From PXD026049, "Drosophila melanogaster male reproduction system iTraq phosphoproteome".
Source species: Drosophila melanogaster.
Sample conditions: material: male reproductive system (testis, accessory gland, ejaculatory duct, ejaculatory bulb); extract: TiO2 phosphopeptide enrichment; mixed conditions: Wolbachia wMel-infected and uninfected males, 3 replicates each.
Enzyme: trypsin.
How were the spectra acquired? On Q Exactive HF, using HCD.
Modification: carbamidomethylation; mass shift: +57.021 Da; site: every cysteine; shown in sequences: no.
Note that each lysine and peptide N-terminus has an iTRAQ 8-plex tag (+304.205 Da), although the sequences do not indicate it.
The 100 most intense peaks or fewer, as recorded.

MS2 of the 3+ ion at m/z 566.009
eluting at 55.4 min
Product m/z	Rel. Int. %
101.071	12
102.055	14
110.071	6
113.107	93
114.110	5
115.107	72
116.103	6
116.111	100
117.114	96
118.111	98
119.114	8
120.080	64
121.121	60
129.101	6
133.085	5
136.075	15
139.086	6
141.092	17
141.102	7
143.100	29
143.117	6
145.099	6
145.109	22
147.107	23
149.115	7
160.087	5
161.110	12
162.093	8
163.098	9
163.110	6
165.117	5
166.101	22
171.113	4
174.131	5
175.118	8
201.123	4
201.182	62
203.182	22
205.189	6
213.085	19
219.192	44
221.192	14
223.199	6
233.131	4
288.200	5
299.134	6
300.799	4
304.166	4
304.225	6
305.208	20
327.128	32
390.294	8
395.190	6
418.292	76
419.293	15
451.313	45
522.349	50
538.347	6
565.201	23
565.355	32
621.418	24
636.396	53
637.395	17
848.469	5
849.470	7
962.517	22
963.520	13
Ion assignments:
y1 +K: 451.313
y2 +A: 522.349
y3 +V: 621.418
b1 +I: 418.292
b3 +FA: 636.396
b5 +PD: 848.469
b6 +N: 962.517
a1: 390.294
internal PDN: 327.128
intact tag: 305.208
tag reporter: 113.107
tag reporter: 114.110
tag reporter: 115.107
tag reporter: 116.103
tag reporter: 116.111
tag reporter: 117.114
tag reporter: 118.111
tag reporter: 119.114
tag reporter: 121.121
b1 iso1: 419.293
b3 iso1: 637.395
b6 iso1: 963.520
Proposed peptides:
  IFAPDNIVAK [0.90]
PTMs: only the fixed ones
Chemical formula: C65[13C]14H130N18[15N]2O20
Calculated mass: 1695.0181 Da
Backbone bonds with an ion: 7 of 9
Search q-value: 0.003